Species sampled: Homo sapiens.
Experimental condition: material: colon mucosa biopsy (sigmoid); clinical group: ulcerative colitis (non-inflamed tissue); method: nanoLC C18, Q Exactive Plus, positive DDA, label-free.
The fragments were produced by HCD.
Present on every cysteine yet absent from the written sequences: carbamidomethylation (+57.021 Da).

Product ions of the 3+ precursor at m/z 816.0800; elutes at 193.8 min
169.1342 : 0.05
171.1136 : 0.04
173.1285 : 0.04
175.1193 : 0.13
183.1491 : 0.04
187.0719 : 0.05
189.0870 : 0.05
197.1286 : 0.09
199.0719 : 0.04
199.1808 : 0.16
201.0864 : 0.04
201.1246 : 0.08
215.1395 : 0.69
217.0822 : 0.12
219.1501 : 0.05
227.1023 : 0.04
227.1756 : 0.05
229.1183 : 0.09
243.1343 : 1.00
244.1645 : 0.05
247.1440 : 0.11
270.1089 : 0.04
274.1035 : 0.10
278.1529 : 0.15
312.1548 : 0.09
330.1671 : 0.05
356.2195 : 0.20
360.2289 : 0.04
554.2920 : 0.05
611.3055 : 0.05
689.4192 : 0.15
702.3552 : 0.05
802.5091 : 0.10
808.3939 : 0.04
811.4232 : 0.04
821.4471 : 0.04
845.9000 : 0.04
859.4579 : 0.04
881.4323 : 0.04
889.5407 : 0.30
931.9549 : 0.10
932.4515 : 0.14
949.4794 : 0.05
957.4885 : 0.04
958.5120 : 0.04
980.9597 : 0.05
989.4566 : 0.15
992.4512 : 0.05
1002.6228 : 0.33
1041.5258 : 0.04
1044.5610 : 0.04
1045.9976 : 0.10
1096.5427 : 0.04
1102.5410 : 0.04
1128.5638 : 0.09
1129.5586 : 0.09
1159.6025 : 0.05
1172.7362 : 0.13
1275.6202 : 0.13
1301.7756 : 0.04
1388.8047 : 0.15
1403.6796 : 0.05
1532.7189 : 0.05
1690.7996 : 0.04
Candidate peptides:
- LEILDTAGTEQFTAMRDLYMK (0.90)
Molecular formula: C107H172N26O35S2 | Monoisotopic mass: 2445.1920 Da | Precursor error: +10.7 ppm | Observed mass: 2445.218 Da | Order not fixed by the main ion series: L1-E2, G8-T9, T13-D17, L18-Y19, M20-K21
Ion assignments: 189.09 internal-DT-CO; 199.07 internal-DT-H2O; 199.18 internal-IL-CO; 201.12 internal-LD-CO; 215.14 a2; 217.08 internal-DT; 227.18 internal-IL; 229.12 internal-LD; 243.13 b2; 278.15 y2; 312.15 internal-LDT-H2O; 330.17 internal-LDT; 356.22 b3; 554.29 y4; 702.36 y11 2+; 808.39 y6-NH3; 845.90 y14 2+; 881.43 y15 2+; 931.95 y16 2+; 932.45 y16 2+ isotope; 980.96 y17-NH3 2+; 989.46 y17 2+; 1046.00 y18 2+; 1102.54 y19 2+; 1128.56 y9; 1129.56 y9 isotope; 1275.62 y10; 1403.68 y11; 1532.72 y12; 1690.80 y14